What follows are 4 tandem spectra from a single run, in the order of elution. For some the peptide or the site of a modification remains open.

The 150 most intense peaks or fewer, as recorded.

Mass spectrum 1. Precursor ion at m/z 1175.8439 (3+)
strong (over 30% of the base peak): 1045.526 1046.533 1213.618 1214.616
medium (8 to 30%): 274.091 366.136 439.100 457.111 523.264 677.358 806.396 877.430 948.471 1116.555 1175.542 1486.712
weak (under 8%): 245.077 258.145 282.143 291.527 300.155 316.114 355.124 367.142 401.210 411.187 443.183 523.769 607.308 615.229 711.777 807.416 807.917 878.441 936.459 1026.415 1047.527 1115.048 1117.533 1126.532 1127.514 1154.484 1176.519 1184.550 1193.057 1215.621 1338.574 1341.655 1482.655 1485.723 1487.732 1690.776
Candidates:
1. EVAENQQN[+0.9840]QS[+79.9663]SDLEEEKGSQPAPAAESQSSLR as its M+1 isotope [very low]
2. EVAEN[+0.9840]QQNQS[+79.9663]SDLEEEKGSQPAPAAESQSSLR as its M+1 isotope [very low]
3. EVAENQQNQSS[+79.9663]DLEEEKGSQPAPAAESQSSLR as its M+2 isotope [very low]
4. EVAENQQNQS[+79.9663]SDLEEEKGSQPAPAAESQSSLR as its M+2 isotope [very low]
Matched peaks (top candidate):
| m/z | ion |
|---|---|
| 1045.526 | y10 |
| 1213.618 | y12 |
| 1214.616 | y12 isotope |
| 1046.533 | y10 isotope |
| 877.430 | y8 |
| 677.358 | y6 |
| 523.264 | y10^2+ |
| 948.471 | y9 |
| 1116.555 | y11 |
| 806.396 | y7 |
| 1341.655 | y13 |
| 1485.723 | y15 |
| 523.769 | y10^2+ isotope |
| 1215.621 | y12 2nd isotope |
| 936.459 | y18^2+ |
| 807.917 | y16^2+ isotope |
| 1193.057 | y23-98^2+ |
| 807.416 | y16^2+ |
| 607.308 | y12^2+ |
| 1482.655 | y27-18^2+ |
| 411.187 | b4-18 |
| 1115.048 | y21^2+ |
| 1047.527 | y10 2nd isotope |
| 282.143 | b3-18 |
| 300.155 | b3 |
| 878.441 | y8 isotope |
| 258.145 | int EK |
| 401.210 | int KGSQ |

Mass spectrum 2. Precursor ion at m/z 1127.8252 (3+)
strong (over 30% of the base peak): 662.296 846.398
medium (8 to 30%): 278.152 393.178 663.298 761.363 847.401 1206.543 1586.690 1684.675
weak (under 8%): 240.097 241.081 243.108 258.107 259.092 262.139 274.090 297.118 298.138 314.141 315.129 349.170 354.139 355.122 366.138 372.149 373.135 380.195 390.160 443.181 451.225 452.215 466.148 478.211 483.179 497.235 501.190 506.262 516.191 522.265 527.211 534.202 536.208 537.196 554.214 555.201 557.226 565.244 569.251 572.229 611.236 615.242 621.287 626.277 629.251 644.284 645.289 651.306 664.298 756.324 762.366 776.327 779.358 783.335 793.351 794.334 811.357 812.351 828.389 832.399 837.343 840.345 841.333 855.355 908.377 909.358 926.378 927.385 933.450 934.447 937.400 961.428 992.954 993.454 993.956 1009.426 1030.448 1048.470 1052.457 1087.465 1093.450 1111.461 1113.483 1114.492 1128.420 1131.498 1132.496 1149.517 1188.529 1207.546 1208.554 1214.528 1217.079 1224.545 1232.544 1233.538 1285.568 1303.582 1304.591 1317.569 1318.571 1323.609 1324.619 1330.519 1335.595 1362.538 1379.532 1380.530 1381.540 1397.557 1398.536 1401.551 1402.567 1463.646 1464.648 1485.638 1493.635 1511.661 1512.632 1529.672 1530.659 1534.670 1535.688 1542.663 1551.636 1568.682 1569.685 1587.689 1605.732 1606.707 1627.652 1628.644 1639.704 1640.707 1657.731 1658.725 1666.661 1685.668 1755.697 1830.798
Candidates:
1. NAEQN[+0.9840]GPVDGQGDNPGPQAAEQGTDTAVPSESDK [medium]
Matched peaks:
| m/z | ion |
|---|---|
| 662.296 | y6 |
| 663.298 | y6 isotope |
| 761.363 | y7 |
| 1206.543 | y12 |
| 349.170 | y3 |
| 1131.498 | y11-18 |
| 516.191 | int PSESD |
| 355.122 | int EQN[+0.9840]-18 |
| 993.454 | y20^2+ isotope |
| 243.108 | int GQG |
| 1207.546 | y12 isotope |
| 644.284 | y6-18 |
| 664.298 | y6 2nd isotope |
| 992.954 | y20^2+ |
| 811.357 | b8 |
| 1397.557 | b14 |
| 1534.670 | y15 |
| 1463.646 | y14 |
| 926.378 | b9 |
| 933.450 | y9 |
| 1048.470 | y10 |
| 315.129 | b3 |
| 762.366 | y7 isotope |
| 565.244 | y5 |
| 451.225 | int PGPQA |
| 522.265 | int PGPQAA |
| 1380.530 | b14-17 |
| 1149.517 | y11 |
| 1379.532 | b14-18 |
| 794.334 | b8-17 |
| 443.181 | b4 |
| 832.399 | y8 |
| 793.351 | b8-18 |
| 909.358 | b9-17 |
| 1111.461 | b11 |
| 1605.732 | y16 |
| 908.377 | b9-18 |
| 497.235 | int PVDGQ |
| 1188.529 | y12-18 |
| 258.107 | int EQ |
| 1208.554 | y12 2nd isotope |
| 1132.496 | y11-18 isotope |
| 478.211 | y4 |
| 1464.648 | y14 isotope |
| 1093.450 | b11-18 |
| 1317.569 | y13-17 |
| 927.385 | b9 isotope |
| 993.956 | y20^2+ 2nd isotope |
| 1381.540 | b14-17 isotope |
| 373.135 | int EQN[+0.9840] |
| 645.289 | y6-18 isotope |
| 262.139 | y2 |
| 1551.636 | b16 |
| 297.118 | b3-18 |
| 1318.571 | y13-17 isotope |
| 615.242 | b6 |
| 240.097 | int EQ-18 |
| 1335.595 | y27^2+ |
| 934.447 | y9 isotope |

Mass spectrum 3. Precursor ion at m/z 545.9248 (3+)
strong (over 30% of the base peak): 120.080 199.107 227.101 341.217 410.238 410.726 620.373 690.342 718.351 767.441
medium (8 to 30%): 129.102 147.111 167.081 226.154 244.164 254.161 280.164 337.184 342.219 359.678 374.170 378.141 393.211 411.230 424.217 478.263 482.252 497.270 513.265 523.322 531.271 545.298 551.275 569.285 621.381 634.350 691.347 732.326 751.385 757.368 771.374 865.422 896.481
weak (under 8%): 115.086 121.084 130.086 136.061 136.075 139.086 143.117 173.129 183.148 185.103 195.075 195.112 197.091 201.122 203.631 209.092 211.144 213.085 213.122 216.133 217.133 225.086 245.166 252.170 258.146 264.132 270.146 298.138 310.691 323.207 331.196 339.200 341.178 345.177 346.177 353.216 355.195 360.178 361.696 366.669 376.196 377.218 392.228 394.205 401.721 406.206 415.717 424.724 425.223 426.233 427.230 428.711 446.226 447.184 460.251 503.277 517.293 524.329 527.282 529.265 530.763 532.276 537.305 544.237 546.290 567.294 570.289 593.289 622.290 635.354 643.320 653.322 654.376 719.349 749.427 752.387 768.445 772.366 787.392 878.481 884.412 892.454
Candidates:
1. PRPMSIS[+79.9663]PPDFSPK [high]
Stretches of unproven order: P1-R2, P3-M4, I6-S7
Matched peaks:
| m/z | ion |
|---|---|
| 120.080 | F immonium |
| 690.342 | y6 |
| 244.164 | y2 |
| 129.102 | y1-18 |
| 569.285 | b5 |
| 254.161 | b2 |
| 513.265 | parent-98^3+ |
| 147.111 | y1 |
| 478.263 | y4 |
| 691.347 | y6 isotope |
| 482.252 | b4 |
| 378.141 | int IS[+79.9663]P |
| 751.385 | b7-98 |
| 226.154 | y2-18 |
| 551.275 | b5-18 |
| 121.084 | F immonium isotope |
| 130.086 | y1-17 |
| 787.392 | y7 |
| 593.289 | y5 |
| 394.205 | y7^2+ |
| 447.184 | int PDFS |
| 530.763 | b10-98^2+ |
| 376.196 | b7-98^2+ |
| 331.196 | y3 |
| 460.251 | y4-18 |
| 752.387 | b7-98 isotope |
| 544.237 | int PPDFS |
| 428.711 | y8-98^2+ |
| 424.724 | b8-98^2+ |
| 570.289 | b5 isotope |
| 425.223 | b8-98^2+ isotope |
| 245.166 | y2 isotope |

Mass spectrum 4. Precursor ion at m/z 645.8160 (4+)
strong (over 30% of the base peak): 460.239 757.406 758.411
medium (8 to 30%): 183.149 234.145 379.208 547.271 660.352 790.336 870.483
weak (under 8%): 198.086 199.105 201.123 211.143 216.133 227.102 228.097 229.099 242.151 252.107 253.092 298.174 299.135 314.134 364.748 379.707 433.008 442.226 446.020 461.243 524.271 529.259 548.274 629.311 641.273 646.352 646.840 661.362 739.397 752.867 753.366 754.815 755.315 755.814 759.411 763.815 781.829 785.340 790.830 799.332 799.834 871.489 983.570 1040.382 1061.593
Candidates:
1. HN[+0.9840]DGKEENDIQTGSALLPLSPESK [low]
2. HNDGKEEN[+0.9840]DIQTGSALLPLSPESK [low]
Localization is not certain.
Matched peaks (top candidate):
| m/z | ion |
|---|---|
| 757.406 | y7 |
| 758.411 | y7 isotope |
| 460.239 | y4 |
| 547.271 | y5 |
| 379.208 | y7^2+ |
| 234.145 | y2 |
| 660.352 | y6 |
| 870.483 | y8 |
| 183.149 | int LP-28 |
| 790.336 | b15-18^2+ |
| 314.134 | int SPE |
| 755.315 | b14-17^2+ |
| 799.834 | b15^2+ isotope |
| 759.411 | y7 2nd isotope |
| 228.097 | b6^3+ |
| 461.243 | y4 isotope |
| 799.332 | b15^2+ |
| 379.707 | y7^2+ isotope |
| 298.174 | int PLS |
| 548.274 | y5 isotope |
| 754.815 | b14-18^2+ |
| 871.489 | y8 isotope |
| 211.143 | int LP |
| 524.271 | int PLSPE |
| 641.273 | b11^2+ |
| 763.815 | b14^2+ |
| 442.226 | y4-18 |
| 739.397 | y7-18 |
| 201.123 | int LS |
| 1040.382 | b9 |
| 529.259 | y5-18 |
| 661.362 | y6 isotope |
| 755.814 | b14-17^2+ isotope |
| 216.133 | y2-18 |
| 253.092 | b2 |
| 983.570 | y9 |
| 227.102 | int PE |
| 242.151 | int IQ |
| 199.105 | int PE-28 |

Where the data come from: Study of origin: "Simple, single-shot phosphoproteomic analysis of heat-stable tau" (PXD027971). Organisms in this study: Macaca mulatta and Rattus norvegicus. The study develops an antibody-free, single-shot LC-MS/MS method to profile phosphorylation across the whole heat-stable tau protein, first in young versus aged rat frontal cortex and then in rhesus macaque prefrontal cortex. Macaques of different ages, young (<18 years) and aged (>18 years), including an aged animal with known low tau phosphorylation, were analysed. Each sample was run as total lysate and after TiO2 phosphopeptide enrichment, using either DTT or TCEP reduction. Protease: trypsin. Instrument | Q Exactive.